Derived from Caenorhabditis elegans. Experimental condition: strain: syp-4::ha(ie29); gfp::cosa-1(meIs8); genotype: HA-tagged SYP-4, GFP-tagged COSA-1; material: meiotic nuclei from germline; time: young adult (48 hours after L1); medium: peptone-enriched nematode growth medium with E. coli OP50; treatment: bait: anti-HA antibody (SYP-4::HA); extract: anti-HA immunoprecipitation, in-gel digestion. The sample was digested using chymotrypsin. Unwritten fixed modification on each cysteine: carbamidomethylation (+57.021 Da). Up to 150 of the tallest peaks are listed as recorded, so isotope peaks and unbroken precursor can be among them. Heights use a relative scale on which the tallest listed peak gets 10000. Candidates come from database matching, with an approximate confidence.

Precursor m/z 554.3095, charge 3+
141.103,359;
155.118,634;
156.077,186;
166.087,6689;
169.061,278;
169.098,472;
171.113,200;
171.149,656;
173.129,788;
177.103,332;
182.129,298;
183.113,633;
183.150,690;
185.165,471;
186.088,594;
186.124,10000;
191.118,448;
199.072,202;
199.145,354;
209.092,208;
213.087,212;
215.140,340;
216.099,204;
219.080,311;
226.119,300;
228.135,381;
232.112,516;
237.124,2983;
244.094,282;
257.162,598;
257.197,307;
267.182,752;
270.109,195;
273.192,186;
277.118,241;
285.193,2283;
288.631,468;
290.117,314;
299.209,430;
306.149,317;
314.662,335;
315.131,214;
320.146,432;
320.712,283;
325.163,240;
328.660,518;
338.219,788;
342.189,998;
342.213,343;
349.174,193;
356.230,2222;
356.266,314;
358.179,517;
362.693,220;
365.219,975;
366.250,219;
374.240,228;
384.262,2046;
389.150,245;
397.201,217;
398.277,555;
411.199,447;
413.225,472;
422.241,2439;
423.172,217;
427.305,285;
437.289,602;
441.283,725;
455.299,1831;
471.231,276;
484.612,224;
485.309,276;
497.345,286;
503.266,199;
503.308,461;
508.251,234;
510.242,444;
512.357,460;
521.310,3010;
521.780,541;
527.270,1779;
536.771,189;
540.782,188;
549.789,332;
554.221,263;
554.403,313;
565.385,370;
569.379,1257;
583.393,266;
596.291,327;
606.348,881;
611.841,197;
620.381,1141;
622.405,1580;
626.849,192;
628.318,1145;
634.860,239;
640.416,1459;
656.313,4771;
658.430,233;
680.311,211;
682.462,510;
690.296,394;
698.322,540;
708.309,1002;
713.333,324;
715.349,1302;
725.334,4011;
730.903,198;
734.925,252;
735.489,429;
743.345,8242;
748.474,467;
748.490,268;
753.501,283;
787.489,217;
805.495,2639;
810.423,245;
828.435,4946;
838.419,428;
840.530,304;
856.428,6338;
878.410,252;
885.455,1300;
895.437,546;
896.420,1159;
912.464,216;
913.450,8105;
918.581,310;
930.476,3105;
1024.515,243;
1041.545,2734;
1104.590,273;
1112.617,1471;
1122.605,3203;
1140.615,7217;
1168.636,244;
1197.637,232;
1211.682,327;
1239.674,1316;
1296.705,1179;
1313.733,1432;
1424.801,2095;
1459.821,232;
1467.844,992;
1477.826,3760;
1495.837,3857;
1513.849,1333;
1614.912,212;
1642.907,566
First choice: GQRANESLGKVVGKAF, probability 0.99
Modified residues: none | Mass error: +0.6 ppm | Bond coverage: 14 of 15 | Precursor neutral mass: 1659.907 Da | Order not fixed by the main ion series: G1-Q2
Fragment annotation:
ion	m/z
y1	166.087
b2-NH3	169.061
int. LG	171.113
int. VV-CO	171.149
y3^2	183.113
b2	186.088
int. GK	186.124
int. VV	199.145
int. NE-CO	216.099
y2	237.124
int. NE	244.094
int. GKA	257.162
int. GKV	285.193
int. LGK	299.209
int. ANE	315.131
b6-NH3^2	320.146
b3-NH3	325.163
b6^2	328.660
b3	342.189
int. VGKA	356.230
y3	365.219
int. GKVV	384.262
int. LGKV	398.277
b4	413.225
y4	422.241
int. RANE	471.231
y10^2	503.308
b5-NH3	510.242
y5	521.310
b5	527.270
y6	620.381
a6	628.318
b6	656.313
a7	715.349
b7-H2O	725.334
b7	743.345
y7	748.474
y8	805.495
a8	828.435
b8-H2O	838.419
b8	856.428
a9	885.455
b9-H2O	895.437
b9-NH3	896.420
b9	913.450
y9	918.581
b10-NH3	1024.515
b10	1041.545
a11	1112.617
b11-H2O	1122.605
b11	1140.615
a12	1211.682
b12	1239.674
b13	1296.705
b14	1424.801
a15	1467.844
b15-H2O	1477.826
b15	1495.837